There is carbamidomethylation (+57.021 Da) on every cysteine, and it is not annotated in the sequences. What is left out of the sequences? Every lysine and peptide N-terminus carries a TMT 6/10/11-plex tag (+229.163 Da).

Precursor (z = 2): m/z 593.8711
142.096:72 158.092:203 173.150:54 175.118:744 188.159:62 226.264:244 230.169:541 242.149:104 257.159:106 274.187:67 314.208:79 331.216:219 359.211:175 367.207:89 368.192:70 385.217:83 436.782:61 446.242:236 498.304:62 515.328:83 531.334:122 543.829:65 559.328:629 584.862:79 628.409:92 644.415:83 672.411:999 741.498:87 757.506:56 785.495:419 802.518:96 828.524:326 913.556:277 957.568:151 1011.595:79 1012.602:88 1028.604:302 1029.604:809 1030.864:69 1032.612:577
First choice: ESLLLQVR (prob. 99%)
PTMs: only the fixed ones; Monoisotopic mass: 1185.7284 Da; Intensity explained: 66%; Bonds covered: 7 of 7; From protein: Large ribosomal subunit protein mL37 (MRPL37, Q9BZE1); Location: 216-223; Neutral mass: 1185.728 Da; Residues the ladder does not order: none
Peaks accounted for: y1-NH3 at 158.092 | y1 at 175.118 | cleaved tag at 230.169 | int. LQ at 242.149 | y2-NH3 at 257.159 | y2 at 274.187 | int. SLL at 314.208 | a1 at 331.216 | b1 at 359.211 | y3-NH3 at 385.217 | b2 at 446.242 | y4-NH3 at 498.304 | y4 at 515.328 | a3 at 531.334 | b3 at 559.328 | p-H2O(2+) at 584.862 | y5 at 628.409 | a4 at 644.415 | b4 at 672.411 | y6 at 741.498 | b5 at 785.495 | y7 at 828.524 | b6 at 913.556

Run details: Sample from Homo sapiens. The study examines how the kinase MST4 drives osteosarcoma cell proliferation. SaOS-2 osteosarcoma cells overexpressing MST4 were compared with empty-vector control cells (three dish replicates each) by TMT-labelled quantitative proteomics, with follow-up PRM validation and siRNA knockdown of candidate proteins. Sample conditions: strain: SaOS-2; material: osteosarcoma cells; tmt mix: MST4 overexpression and empty vector control, three replicates each. The peptides come from proteins digested with trypsin. Note that the data were acquired on Orbitrap Fusion with HCD fragmentation.